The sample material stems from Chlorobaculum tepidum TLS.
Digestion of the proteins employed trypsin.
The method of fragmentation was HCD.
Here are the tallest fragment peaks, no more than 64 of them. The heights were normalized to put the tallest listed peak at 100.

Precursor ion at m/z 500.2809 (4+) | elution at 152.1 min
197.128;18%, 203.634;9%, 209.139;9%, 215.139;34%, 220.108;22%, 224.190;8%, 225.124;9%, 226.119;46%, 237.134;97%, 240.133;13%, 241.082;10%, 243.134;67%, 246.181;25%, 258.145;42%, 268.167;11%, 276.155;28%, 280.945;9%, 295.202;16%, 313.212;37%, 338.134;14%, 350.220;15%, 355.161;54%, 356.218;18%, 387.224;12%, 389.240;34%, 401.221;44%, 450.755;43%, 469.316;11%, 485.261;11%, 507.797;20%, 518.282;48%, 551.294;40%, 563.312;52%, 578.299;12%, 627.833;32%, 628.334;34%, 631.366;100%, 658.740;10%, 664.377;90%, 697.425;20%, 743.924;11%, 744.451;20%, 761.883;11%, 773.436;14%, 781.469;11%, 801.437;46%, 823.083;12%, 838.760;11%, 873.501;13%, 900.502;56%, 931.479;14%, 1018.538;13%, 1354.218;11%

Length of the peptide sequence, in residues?
Residue count: 17.

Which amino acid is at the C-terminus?
Lysine (K)

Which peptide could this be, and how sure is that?
1. VHLSNIHVPQEILELEK (prob. 99%)

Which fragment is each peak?
- 197.13: internal-VP
- 209.14: a2
- 215.14: internal-EI-CO
- 225.12: internal-EI-H2O
- 226.12: internal-PQ
- 237.13: b2
- 243.13: internal-EI
- 258.15: y2-H2O
- 276.16: y2
- 350.22: b3
- 355.16: internal-PQE
- 356.22: internal-EIL
- 389.24: y3
- 401.22: b7++
- 450.76: b8++
- 485.26: internal-EILE
- 518.28: y4
- 551.29: b5
- 563.31: b10++
- 627.83: b11++
- 628.33: b11++ iso1
- 631.37: y5
- 664.38: b6
- 744.45: y6
- 801.44: b7
- 873.50: y7
- 900.50: b8

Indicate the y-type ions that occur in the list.
y2, y3, y4, y5, y6 and y7.